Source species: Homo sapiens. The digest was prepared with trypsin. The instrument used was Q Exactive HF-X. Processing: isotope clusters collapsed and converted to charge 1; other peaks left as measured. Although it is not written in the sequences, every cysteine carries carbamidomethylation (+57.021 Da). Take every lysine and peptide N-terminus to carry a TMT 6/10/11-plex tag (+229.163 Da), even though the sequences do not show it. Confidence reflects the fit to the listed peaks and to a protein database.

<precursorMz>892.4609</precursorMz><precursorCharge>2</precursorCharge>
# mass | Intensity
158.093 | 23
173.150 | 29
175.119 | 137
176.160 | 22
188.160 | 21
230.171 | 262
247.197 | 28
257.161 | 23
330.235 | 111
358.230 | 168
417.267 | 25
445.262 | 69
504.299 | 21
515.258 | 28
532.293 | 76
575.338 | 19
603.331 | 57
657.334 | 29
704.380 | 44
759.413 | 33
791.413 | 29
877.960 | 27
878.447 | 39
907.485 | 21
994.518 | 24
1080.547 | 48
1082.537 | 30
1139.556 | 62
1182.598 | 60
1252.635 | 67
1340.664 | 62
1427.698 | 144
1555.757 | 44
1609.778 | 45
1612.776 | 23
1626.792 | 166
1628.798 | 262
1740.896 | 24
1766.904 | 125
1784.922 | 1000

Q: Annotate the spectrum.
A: 175.12 -> y1 +R; 759.41 -> y9; 1080.55 -> y12 +SSF; 358.23 -> b1 +Q; 445.26 -> b2 +S; 532.29 -> b3 +S; 603.33 -> b4 +A; 704.38 -> b5 +T; 791.41 -> b6 +S; 878.45 -> b7 +S; 1082.54 -> b9 +FG; 1139.56 -> b10 +G; 1252.64 -> b11 +L; 158.09 -> y1-NH3; 257.16 -> y2-NH3; 330.24 -> a1; 417.27 -> a2; 504.30 -> a3; 575.34 -> a4; 230.17 -> intact tag

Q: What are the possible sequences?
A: QSSATSSFGGLGGGSVR - 0.99

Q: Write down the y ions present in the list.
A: y1, y9 and y12.

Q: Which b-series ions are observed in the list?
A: b1, b2, b3, b4, b5, b6, b7, b9, b10 and b11.

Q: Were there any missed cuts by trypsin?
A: None.